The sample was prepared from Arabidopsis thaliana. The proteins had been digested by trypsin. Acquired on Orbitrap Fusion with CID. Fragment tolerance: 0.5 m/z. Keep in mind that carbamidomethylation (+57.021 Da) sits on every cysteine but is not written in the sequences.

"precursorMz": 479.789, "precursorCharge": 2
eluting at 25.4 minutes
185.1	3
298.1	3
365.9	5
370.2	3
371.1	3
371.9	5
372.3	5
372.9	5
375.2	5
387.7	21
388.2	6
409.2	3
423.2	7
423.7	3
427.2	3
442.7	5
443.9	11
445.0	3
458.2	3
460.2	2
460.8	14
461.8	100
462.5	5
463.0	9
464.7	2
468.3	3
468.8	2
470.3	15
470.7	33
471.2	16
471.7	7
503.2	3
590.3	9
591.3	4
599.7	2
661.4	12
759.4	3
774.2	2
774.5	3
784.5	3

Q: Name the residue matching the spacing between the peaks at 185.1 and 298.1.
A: A difference of 113.0 is observed; it matches leucine or isoleucine (L/I), residue mass 113.1.

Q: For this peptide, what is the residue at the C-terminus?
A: Arginine (R)

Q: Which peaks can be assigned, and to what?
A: 185.1 b2; 298.1 b3; 375.2 y3; 387.7 y7++; 470.7 p-H2O++; 503.2 y4; 590.3 y5; 591.3 y5 iso1; 661.4 y6; 774.5 y7; 784.5 b8

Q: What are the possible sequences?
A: LALASKAER [99%]